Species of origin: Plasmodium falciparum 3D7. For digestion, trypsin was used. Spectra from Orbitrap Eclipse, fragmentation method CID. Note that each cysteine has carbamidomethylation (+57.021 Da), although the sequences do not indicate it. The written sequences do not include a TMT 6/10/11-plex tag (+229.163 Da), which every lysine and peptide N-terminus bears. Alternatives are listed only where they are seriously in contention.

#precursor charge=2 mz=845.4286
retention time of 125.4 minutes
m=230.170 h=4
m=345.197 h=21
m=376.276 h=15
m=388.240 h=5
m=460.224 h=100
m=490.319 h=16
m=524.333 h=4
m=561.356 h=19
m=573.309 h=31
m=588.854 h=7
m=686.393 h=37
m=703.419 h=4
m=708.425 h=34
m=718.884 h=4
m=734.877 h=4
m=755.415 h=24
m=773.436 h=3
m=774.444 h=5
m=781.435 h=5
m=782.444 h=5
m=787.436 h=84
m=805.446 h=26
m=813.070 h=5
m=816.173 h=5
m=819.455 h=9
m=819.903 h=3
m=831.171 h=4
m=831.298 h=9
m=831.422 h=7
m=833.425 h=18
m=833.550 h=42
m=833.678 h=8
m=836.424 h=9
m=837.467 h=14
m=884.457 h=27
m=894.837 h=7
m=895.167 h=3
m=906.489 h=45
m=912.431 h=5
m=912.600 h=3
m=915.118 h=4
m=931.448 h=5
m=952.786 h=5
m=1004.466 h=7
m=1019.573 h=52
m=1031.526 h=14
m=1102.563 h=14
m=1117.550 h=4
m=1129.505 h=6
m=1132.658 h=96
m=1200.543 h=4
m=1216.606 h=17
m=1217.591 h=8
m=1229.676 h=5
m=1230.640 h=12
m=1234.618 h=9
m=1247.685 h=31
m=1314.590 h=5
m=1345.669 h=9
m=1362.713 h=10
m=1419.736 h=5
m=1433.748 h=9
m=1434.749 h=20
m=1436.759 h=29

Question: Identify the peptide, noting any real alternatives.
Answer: DDILS(+79.97)EFANK (confidence 99%)

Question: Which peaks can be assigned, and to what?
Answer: 230.170 = cleaved tag, 345.197 = b1, 376.276 = y1, 460.224 = b2, 490.319 = y2, 561.356 = y3, 573.309 = b3, 686.393 = b4, 708.425 = y4, 755.415 = b5-98, 819.455 = y5-18, 836.424 = parent-18^2, 837.467 = y5, 884.457 = b6-98, 906.489 = y6-98, 1004.466 = y6, 1019.573 = y7-98, 1031.526 = b7-98, 1102.563 = b8-98, 1117.550 = y7, 1129.505 = b7, 1132.658 = y8-98, 1200.543 = b8, 1216.606 = b9-98, 1230.640 = y8, 1247.685 = y9-98, 1314.590 = b9, 1345.669 = y9